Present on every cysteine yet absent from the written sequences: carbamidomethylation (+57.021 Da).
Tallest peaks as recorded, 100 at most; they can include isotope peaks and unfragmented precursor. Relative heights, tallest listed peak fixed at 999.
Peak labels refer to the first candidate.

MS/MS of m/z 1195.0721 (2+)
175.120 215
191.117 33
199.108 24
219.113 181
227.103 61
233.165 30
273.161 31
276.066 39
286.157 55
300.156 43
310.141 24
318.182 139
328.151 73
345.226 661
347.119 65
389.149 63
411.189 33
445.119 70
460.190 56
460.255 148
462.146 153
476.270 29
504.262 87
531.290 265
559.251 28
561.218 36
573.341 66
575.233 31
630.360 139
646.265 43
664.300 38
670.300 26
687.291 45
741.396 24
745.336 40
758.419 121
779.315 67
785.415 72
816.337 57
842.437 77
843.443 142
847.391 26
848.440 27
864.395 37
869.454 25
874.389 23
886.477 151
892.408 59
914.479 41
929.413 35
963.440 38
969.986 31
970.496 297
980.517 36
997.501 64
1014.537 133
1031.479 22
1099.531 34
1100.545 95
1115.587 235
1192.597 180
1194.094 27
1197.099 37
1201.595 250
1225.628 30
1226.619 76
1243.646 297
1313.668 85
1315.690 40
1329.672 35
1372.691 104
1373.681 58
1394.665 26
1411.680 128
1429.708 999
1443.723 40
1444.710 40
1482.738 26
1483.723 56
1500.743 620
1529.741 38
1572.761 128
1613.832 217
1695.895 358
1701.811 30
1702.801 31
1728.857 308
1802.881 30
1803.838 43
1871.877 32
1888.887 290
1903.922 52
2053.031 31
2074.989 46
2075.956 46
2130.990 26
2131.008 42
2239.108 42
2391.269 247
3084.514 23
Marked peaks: 175.120 is y1, 345.226 is y3, 460.255 is y4, 573.341 is y5, 785.415 is y7, 842.437 is y8, 970.496 is y10, 1099.531 is y11, 1313.668 is y13, 1701.811 is b16, 892.408 is y17-H2O(2+), 929.413 is b8-H2O, 233.165 is a2, 1702.801 is b16 M+1
Peptide candidates:
  FLPETTEEELTEGAGPDLDAVR [near certain, 99%]
Mods: none; Precursor error: -1.5 ppm; Matched intensity: 18%; Residues whose order the peaks leave open: F1-E9, L10-T11, G13-A14, A20-V21

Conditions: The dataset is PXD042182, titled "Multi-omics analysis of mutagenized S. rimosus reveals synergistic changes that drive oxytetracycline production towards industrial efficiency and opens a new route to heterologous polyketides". The sample was obtained from Streptomyces rimosus subsp. rimosus. Sample conditions: material: cells. Enzyme used for proteolysis: trypsin. The experiment used Q Exactive HF as its mass spectrometer. These are deconvoluted peaks, so an ion of higher charge, the precursor included, can appear at its 1+ m/z.